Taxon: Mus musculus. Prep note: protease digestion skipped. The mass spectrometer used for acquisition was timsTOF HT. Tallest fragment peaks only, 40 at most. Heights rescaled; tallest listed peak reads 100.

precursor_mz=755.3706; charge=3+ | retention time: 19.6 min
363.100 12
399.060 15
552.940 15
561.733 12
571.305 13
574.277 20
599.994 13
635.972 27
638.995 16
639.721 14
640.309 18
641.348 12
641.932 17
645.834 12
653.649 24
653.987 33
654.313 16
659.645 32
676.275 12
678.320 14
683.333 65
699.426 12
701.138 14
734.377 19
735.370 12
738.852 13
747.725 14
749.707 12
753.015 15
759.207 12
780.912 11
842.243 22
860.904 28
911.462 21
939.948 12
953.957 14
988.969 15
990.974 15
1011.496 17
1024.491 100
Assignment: RM[Oxidation]GFPEAASSFRTHQVSAAPT
Estimated confidence: 60%
Could also be: -
Neutral mass: 2263.090 Da
Peak assignments: 911.46 y9; 988.97 b18^2; 1024.49 b19^2